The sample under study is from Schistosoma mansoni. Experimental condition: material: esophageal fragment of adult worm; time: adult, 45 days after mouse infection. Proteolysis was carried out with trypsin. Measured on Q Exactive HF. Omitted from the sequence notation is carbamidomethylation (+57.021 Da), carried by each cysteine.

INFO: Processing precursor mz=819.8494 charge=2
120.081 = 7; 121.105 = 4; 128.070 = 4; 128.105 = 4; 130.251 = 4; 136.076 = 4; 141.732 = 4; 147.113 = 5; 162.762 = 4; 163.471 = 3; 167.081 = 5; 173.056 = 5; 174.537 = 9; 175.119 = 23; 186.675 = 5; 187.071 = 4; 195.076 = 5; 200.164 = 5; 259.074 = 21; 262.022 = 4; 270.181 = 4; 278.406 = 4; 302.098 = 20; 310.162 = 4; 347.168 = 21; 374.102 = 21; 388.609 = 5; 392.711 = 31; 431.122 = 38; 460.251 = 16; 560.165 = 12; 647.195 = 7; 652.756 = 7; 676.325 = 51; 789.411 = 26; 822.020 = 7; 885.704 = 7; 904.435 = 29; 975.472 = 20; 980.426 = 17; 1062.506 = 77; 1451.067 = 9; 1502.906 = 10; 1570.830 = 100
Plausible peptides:
#1 QM[Oxidation]DGESADISEIGDR - secure
Chemical formula: C63H103N19O30S
Precursor error: +0.2 ppm
Bond coverage: 8 of 14
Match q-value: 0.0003
Observed mass: 1637.684 Da
Interpreted peaks: 173.056 int. DG; 175.119 y1; 187.071 int. GE; 259.074 b2-NH3; 302.098 int. DGE; 347.168 y3; 374.102 b3-NH3; 431.122 b4-NH3; 460.251 y4; 560.165 b5-NH3; 647.195 b6-NH3; 676.325 y6; 789.411 y7; 904.435 y8; 975.472 y9; 1062.506 y10